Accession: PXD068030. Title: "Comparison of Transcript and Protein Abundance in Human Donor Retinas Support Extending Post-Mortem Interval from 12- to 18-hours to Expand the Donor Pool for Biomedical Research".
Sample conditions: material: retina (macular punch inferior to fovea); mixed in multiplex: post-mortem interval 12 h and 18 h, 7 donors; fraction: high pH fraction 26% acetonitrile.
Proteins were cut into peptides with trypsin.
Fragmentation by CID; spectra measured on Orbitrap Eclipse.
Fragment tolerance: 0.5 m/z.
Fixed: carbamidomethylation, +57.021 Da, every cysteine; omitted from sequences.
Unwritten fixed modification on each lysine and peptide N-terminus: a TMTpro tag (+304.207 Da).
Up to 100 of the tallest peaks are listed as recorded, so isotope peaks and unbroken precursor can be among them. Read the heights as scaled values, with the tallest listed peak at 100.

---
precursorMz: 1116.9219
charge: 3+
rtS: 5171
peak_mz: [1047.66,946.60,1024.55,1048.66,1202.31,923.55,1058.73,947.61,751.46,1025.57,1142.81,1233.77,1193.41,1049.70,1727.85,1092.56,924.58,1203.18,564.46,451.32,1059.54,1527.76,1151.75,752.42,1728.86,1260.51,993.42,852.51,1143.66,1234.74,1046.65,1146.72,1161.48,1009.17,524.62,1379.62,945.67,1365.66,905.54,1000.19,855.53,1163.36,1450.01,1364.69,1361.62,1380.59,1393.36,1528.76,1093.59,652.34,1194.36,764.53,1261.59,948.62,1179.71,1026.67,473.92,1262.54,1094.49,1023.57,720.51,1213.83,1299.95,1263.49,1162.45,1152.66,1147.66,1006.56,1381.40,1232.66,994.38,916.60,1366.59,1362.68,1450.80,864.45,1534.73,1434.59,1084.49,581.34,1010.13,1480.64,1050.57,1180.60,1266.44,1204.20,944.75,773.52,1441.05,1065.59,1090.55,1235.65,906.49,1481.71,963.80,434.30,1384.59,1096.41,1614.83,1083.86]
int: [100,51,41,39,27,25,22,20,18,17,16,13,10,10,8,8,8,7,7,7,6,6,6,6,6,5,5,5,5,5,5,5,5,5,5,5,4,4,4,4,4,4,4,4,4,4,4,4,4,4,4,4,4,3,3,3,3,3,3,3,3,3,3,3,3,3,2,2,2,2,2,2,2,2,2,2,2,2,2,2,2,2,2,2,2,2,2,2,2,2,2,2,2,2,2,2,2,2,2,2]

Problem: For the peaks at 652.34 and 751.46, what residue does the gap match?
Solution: For a gap of 99.12, the match is valine (V), with residue mass 99.07.

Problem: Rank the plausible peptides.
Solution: EFAVTATPDQYSLCEVSVTPEGVIK - firm, 99%

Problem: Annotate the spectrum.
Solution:
y1	451.32
y2	564.46
b2	581.34
b3	652.34
y4	720.51
b4	751.46
b4 isotope	752.42
b5	852.51
b13^2	864.45
b6-H2O	905.54
b6-H2O isotope	906.49
b6	923.55
b6 isotope	924.58
y6	946.60
y6 isotope	947.61
b7-H2O	1006.56
b15^2	1009.17
b7	1024.55
b7 isotope	1025.57
y7	1047.66
y7 isotope	1048.66
b16^2	1058.73
b18-H2O^2	1142.81
y8	1146.72
y8 isotope	1147.66
b18^2	1151.75
y18^2	1163.36
b19-H2O^2	1193.41
b19^2	1202.31
y19^2	1213.83
y9	1233.77
y9 isotope	1234.74
b10	1364.69
b10 isotope	1365.66
b23^2	1393.36
b11	1527.76
b11 isotope	1528.76
b12	1614.83
b13	1727.85
b13 isotope	1728.86

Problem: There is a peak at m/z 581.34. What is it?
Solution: At m/z 581.34 the ion is b2, which denotes the first 2 residues (EF), charge 1+.

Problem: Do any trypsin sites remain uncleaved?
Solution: Count: 0.

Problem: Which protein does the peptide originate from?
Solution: Rap guanine nucleotide exchange factor 2 (RAPGEF2, Q9Y4G8), residues 640 to 664.

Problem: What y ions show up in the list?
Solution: y1, y2, y4, y6, y7, y8, y9, y18 and y19.